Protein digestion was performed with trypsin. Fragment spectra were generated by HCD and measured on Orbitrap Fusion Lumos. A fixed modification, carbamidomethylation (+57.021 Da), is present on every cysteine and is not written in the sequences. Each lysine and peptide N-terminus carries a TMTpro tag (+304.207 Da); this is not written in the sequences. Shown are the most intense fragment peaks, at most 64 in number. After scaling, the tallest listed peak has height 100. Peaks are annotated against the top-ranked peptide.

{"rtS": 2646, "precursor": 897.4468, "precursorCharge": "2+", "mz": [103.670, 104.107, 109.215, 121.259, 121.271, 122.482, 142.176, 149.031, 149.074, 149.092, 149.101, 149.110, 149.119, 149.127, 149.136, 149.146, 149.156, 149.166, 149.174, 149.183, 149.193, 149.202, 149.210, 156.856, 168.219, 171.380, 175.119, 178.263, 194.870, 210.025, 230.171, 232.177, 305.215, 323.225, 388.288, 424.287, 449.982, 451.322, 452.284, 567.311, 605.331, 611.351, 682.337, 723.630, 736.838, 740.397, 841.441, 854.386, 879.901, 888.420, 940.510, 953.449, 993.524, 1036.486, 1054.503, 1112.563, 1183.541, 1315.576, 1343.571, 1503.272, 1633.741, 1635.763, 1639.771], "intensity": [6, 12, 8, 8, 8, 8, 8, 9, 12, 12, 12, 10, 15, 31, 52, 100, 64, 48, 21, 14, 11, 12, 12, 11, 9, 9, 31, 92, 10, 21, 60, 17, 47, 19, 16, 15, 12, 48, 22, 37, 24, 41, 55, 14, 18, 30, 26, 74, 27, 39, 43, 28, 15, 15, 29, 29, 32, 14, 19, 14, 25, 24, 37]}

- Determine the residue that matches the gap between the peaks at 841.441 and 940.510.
  Taking the difference yields 99.069, in agreement with valine (V), residue mass 99.068.

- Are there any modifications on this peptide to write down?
  None.

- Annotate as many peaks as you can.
  451.322 y1 +K, 611.351 y2 +C, 740.397 y3 +E, 841.441 y4 +T, 940.510 y5 +V, 1112.563 y7 +GD, 452.284 b1 +F, 567.311 b2 +D, 682.337 b3 +D, 854.386 b5 +GD, 953.449 b6 +V, 1054.503 b7 +T, 1183.541 b8 +E, 1343.571 b9 +C, 1036.486 b7-H2O, 424.287 a1, 1315.576 a9, 305.215 cleaved tag

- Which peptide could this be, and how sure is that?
  FDDGDVTECK 0.99